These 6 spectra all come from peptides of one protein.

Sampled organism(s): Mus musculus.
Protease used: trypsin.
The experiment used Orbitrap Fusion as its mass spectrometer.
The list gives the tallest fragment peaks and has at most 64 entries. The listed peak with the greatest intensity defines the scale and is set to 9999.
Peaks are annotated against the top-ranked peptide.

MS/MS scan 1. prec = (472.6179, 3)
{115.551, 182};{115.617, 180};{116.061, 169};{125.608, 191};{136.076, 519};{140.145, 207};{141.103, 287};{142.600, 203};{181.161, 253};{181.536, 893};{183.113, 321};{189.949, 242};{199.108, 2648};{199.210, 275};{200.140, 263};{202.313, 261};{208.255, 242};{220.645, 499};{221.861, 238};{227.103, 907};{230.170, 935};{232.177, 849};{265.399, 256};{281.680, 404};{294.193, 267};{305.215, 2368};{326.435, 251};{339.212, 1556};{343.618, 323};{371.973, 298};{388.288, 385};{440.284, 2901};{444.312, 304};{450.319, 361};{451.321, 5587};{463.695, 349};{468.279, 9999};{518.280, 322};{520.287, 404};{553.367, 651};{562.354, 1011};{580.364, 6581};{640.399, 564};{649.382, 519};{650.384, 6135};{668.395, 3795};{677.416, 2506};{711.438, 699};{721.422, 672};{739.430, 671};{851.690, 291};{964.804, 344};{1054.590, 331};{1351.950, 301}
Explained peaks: b(1) (468.279), y(2) (580.364), b(3)-H2O (650.384), y(1) (451.321), b(3) (668.395), a(1) (440.284), internal-PE-CO (199.108), y(3) (677.416), intact tag (305.215), y(3)^2 (339.212), y(2)-H2O (562.354), internal-PE (227.103), a(4) (711.438), b(4)-H2O (721.422), b(4) (739.430), a(2) (553.367), a(3) (640.399), immonium Y (136.076), y(2)-H2O^2 (281.680)
What it could be:
1. (tmtpro)-YISAPEK(tmtpro): 95%

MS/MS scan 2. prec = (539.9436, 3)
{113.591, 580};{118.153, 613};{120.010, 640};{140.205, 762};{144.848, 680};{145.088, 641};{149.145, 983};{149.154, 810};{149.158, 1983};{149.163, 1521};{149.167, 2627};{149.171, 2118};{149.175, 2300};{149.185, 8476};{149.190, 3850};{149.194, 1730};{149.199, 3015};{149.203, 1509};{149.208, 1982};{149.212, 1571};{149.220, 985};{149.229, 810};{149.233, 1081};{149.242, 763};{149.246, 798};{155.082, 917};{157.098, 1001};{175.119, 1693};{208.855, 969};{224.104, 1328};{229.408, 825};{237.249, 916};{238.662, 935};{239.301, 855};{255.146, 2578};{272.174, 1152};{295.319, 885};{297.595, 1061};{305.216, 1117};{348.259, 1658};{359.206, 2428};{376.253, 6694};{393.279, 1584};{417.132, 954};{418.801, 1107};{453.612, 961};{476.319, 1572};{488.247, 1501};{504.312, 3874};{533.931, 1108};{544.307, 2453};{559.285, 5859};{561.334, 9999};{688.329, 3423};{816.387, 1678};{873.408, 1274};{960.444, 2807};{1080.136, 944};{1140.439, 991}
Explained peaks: b(3) (561.334), b(1) (376.253), y(5) (559.285), b(2) (504.312), y(6) (688.329), y(9) (960.444), y(2)-NH3 (255.146), b(3)-NH3 (544.307), y(3) (359.206), y(1) (175.119), y(7) (816.387), a(1) (348.259), a(2) (476.319), y(4) (488.247), y(8) (873.408), y(2) (272.174), intact tag (305.216), internal-GP (155.082)
What it could be:
1. (tmtpro)-AQGPSGQEAESPR: 99%

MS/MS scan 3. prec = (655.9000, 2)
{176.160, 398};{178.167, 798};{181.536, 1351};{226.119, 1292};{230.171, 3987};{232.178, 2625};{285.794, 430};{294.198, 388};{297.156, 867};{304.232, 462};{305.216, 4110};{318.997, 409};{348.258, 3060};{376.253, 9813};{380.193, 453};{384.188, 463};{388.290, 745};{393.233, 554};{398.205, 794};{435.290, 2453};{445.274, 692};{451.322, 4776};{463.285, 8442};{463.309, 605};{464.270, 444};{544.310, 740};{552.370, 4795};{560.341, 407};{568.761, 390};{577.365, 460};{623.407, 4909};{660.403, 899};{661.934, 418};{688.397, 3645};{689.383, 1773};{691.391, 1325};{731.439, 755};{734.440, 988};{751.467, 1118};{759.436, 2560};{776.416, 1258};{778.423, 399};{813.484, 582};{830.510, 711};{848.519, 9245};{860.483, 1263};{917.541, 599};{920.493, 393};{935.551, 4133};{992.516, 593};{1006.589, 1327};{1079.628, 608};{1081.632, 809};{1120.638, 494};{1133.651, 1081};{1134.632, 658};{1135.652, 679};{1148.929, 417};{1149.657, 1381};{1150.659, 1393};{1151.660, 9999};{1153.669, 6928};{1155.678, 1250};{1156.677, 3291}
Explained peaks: b(1) (376.253), y(5) (848.519), b(2) (463.285), y(3) (623.407), y(2) (552.370), y(1) (451.322), y(6) (935.551), intact tag (305.216), b(4) (688.397), a(1) (348.258), b(5) (759.436), a(2) (435.290), internal-PQ (226.119), b(6) (860.483), y(4) (751.467), y(4)-NH3 (734.440), a(4) (660.403), internal-PQA (297.156), internal-PQAT (398.205), a(5) (731.439), y(5)-H2O (830.510), b(2)-H2O (445.274), y(6)-H2O (917.541), internal-SPQA (384.188), b(3) (560.341)
What it could be:
1. (tmtpro)-ASPQATK(tmtpro): 99%

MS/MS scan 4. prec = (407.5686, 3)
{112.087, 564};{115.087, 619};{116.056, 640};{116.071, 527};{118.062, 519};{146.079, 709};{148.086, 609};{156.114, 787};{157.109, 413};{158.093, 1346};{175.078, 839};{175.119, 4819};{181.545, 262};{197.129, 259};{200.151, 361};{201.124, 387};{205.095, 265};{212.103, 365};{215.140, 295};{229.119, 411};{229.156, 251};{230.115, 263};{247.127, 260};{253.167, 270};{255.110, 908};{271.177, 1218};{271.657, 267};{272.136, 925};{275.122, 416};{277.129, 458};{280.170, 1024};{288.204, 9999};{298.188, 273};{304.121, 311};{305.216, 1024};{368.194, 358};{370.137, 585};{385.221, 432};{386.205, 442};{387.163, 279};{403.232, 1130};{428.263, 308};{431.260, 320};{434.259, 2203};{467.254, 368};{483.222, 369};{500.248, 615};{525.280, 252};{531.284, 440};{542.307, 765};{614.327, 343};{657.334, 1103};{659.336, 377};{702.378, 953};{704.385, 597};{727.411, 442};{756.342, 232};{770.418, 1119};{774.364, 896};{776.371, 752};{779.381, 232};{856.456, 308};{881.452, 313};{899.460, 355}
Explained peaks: y(2) (288.204), y(1) (175.119), b(1) (434.259), y(1)-NH3 (158.093), y(2)-NH3 (271.177), y(3) (403.232), y(6)-NH3 (770.418), y(5)-NH3 (657.334), y(4)^2 (280.170), intact tag (305.216), internal-DR (272.136), y(4)-NH3 (542.307), internal-LDRD (500.248), immonium R-NH3 (112.087), y(3)-NH3 (386.205), y(3)-H2O (385.221), y(1)-H2O (157.109), internal-LD (229.119), internal-LD-CO (201.124), b(5)^2 (467.254), internal-DRD (387.163), y(4)-NH3^2 (271.657)
What it could be:
1. (tmtpro)-ELDRDLR: 99%

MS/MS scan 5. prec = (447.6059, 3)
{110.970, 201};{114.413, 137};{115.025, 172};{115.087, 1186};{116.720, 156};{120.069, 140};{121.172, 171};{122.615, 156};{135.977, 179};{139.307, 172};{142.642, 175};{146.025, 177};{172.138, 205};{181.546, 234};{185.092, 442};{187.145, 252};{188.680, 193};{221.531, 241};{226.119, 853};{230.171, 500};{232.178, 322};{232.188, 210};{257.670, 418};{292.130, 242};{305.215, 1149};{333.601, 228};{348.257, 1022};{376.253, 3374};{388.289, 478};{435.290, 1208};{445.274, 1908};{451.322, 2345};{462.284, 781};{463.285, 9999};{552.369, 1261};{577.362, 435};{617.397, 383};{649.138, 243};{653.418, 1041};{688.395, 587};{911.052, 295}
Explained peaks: b(2) (463.285), b(1) (376.253), y(1) (451.322), b(2)-H2O (445.274), y(2) (552.369), a(2) (435.290), intact tag (305.215), y(3) (653.418), a(1) (348.257), internal-PQ (226.119), b(4) (688.395), internal-SP (185.092)
What it could be:
1. (tmtpro)-ASPQTTK(tmtpro): 95%

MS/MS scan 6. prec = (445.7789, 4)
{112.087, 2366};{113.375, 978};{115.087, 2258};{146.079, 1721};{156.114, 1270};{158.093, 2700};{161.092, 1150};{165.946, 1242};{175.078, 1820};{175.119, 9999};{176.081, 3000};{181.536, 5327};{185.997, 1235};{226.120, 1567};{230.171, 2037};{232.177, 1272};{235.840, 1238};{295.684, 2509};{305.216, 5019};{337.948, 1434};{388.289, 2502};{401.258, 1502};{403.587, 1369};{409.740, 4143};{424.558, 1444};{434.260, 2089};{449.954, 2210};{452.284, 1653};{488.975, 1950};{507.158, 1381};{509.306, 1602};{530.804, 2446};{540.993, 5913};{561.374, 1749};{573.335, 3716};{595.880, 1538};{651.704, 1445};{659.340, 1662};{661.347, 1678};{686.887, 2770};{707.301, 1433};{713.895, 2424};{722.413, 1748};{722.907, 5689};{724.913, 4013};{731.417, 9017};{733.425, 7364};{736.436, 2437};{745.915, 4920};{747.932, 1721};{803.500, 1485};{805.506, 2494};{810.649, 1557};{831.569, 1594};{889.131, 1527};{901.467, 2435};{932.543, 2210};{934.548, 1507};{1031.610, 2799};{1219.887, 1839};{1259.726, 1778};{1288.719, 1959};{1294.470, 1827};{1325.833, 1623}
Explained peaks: y(1) (175.119), intact tag (305.216), b(4)^2 (409.740), b(2)-NH3 (573.335), y(1)-NH3 (158.093), b(2)^2 (295.684), b(6)^2 (530.804), immonium R-NH3 (112.087), b(1) (434.260), y(7)^2 (595.880), b(8)^2 (803.500)
What it could be:
1. (tmtpro)-ERVELEK(tmtpro)LR: 95%

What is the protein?
Protein bassoon (Bsn, O88737).